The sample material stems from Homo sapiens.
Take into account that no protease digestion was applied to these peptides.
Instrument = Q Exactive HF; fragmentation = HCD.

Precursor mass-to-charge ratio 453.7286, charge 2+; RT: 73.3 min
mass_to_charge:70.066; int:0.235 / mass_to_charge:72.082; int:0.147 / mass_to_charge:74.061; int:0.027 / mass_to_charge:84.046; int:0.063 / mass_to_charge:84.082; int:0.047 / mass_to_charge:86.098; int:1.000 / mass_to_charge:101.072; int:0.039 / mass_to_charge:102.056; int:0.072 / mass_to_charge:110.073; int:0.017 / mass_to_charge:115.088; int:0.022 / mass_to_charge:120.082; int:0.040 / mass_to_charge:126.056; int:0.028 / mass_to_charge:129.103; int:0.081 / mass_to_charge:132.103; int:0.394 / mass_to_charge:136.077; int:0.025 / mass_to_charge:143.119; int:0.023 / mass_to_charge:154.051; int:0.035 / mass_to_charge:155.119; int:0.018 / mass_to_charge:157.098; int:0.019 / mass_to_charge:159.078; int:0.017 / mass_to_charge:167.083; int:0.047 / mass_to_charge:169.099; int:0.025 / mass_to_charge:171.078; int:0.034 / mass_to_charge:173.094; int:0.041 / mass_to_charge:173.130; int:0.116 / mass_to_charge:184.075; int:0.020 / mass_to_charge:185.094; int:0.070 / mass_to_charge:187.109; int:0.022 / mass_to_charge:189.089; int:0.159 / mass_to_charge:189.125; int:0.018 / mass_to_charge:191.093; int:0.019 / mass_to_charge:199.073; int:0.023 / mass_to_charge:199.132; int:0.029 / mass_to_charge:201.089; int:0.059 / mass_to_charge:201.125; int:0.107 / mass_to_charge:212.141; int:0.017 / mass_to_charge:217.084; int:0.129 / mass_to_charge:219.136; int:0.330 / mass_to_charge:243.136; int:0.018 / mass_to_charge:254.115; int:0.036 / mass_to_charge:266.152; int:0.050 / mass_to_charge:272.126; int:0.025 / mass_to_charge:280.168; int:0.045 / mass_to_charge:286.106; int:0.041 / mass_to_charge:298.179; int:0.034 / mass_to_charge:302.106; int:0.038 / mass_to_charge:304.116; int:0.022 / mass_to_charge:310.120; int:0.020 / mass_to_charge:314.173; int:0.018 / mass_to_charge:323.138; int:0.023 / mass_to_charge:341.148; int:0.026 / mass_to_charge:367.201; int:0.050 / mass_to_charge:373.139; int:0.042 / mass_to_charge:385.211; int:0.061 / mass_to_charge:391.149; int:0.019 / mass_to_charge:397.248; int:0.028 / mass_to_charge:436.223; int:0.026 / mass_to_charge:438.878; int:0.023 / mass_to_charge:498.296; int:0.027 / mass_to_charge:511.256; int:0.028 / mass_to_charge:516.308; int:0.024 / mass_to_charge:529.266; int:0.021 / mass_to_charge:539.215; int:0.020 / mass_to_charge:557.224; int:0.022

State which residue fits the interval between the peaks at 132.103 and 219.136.
A difference of 87.033 is observed; it matches serine (S), residue mass 87.032.

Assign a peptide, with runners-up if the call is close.
SESSPSLSL 0.99

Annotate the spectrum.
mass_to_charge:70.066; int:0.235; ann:immonium P / mass_to_charge:72.082; int:0.147; ann:unassigned / mass_to_charge:74.061; int:0.027; ann:unassigned / mass_to_charge:84.046; int:0.063; ann:immonium E-H2O / mass_to_charge:84.082; int:0.047; ann:unassigned / mass_to_charge:86.098; int:1.000; ann:immonium L/I / mass_to_charge:101.072; int:0.039; ann:unassigned / mass_to_charge:102.056; int:0.072; ann:immonium E / mass_to_charge:110.073; int:0.017; ann:unassigned / mass_to_charge:115.088; int:0.022; ann:unassigned / mass_to_charge:120.082; int:0.040; ann:unassigned / mass_to_charge:126.056; int:0.028; ann:unassigned / mass_to_charge:129.103; int:0.081; ann:unassigned / mass_to_charge:132.103; int:0.394; ann:y1 / mass_to_charge:136.077; int:0.025; ann:unassigned / mass_to_charge:143.119; int:0.023; ann:unassigned / mass_to_charge:154.051; int:0.035; ann:unassigned / mass_to_charge:155.119; int:0.018; ann:unassigned / mass_to_charge:157.098; int:0.019; ann:int. SP-CO / mass_to_charge:159.078; int:0.017; ann:unassigned / mass_to_charge:167.083; int:0.047; ann:int. SP-H2O / mass_to_charge:169.099; int:0.025; ann:unassigned / mass_to_charge:171.078; int:0.034; ann:unassigned / mass_to_charge:173.094; int:0.041; ann:unassigned / mass_to_charge:173.130; int:0.116; ann:unassigned / mass_to_charge:184.075; int:0.020; ann:unassigned / mass_to_charge:185.094; int:0.070; ann:int. SP / mass_to_charge:187.109; int:0.022; ann:unassigned / mass_to_charge:189.089; int:0.159; ann:a2 / mass_to_charge:189.125; int:0.018; ann:unassigned / mass_to_charge:191.093; int:0.019; ann:unassigned / mass_to_charge:199.073; int:0.023; ann:b2-H2O / mass_to_charge:199.132; int:0.029; ann:unassigned / mass_to_charge:201.089; int:0.059; ann:unassigned / mass_to_charge:201.125; int:0.107; ann:y2-H2O / mass_to_charge:212.141; int:0.017; ann:unassigned / mass_to_charge:217.084; int:0.129; ann:b2 / mass_to_charge:219.136; int:0.330; ann:y2 / mass_to_charge:243.136; int:0.018; ann:unassigned / mass_to_charge:254.115; int:0.036; ann:int. SSP-H2O / mass_to_charge:266.152; int:0.050; ann:unassigned / mass_to_charge:272.126; int:0.025; ann:int. SSP / mass_to_charge:280.168; int:0.045; ann:int. PSL-H2O / mass_to_charge:286.106; int:0.041; ann:b3-H2O / mass_to_charge:298.179; int:0.034; ann:int. PSL / mass_to_charge:302.106; int:0.038; ann:unassigned / mass_to_charge:304.116; int:0.022; ann:b3 / mass_to_charge:310.120; int:0.020; ann:unassigned / mass_to_charge:314.173; int:0.018; ann:unassigned / mass_to_charge:323.138; int:0.023; ann:unassigned / mass_to_charge:341.148; int:0.026; ann:unassigned / mass_to_charge:367.201; int:0.050; ann:unassigned / mass_to_charge:373.139; int:0.042; ann:b4-H2O / mass_to_charge:385.211; int:0.061; ann:int. SPSL / mass_to_charge:391.149; int:0.019; ann:b4 / mass_to_charge:397.248; int:0.028; ann:unassigned / mass_to_charge:436.223; int:0.026; ann:unassigned / mass_to_charge:438.878; int:0.023; ann:unassigned / mass_to_charge:498.296; int:0.027; ann:y5-H2O / mass_to_charge:511.256; int:0.028; ann:unassigned / mass_to_charge:516.308; int:0.024; ann:y5 / mass_to_charge:529.266; int:0.021; ann:unassigned / mass_to_charge:539.215; int:0.020; ann:unassigned / mass_to_charge:557.224; int:0.022; ann:b6-H2O

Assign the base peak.
The signal at m/z 86.098 is annotated immonium L/I: the immonium ion of leucine or isoleucine.

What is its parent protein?
Histone-lysine N-methyltransferase ASH1L (ASH1L, Q9NR48), residues 1580 to 1588.